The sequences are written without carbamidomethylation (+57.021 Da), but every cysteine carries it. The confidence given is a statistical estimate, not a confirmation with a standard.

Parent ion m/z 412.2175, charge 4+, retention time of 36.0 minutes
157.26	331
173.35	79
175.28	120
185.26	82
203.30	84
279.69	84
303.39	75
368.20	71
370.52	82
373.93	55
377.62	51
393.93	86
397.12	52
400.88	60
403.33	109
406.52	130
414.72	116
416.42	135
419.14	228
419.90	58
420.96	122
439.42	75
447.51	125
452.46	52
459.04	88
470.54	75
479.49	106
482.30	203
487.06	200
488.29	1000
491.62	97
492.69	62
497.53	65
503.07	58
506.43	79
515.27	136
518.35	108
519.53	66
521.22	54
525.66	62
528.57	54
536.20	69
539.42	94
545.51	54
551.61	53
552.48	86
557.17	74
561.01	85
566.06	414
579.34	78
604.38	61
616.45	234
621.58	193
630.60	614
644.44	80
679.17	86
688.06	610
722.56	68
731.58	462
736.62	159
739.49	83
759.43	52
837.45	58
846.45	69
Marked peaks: 175.28 y1 +R; 303.39 y2 +Q; 416.42 y3 +L; 616.45 y5 +EA; 515.27 y8++ +REK; 566.06 y9++ +T; 630.60 y10++ +E; 420.96 y10+++; 688.06 y11++ +D; 731.58 y12++ +S; 488.29 y12+++; 185.26 b2 +AL; 736.62 b13++; 491.62 b13+++; 621.58 y10-H2O++; 157.26 a2 or y1-H2O
Leading candidate: ALSDETREKEALQR
Match probability: 99%
Monoisotopic mass: 1644.8431 Da
Precursor error: -1.3 ppm
Explained intensity: 54%
Bond coverage: 9 of 13
Taxon: Pogona vitticeps
Measured neutral mass: 1644.841 Da

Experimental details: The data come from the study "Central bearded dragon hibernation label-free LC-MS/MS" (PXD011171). The specimen is from Pogona vitticeps. The proteins underwent trypsin digestion. Spectra were acquired on Orbitrap Fusion Lumos. Fragment m/z values are accurate only to about 0.5.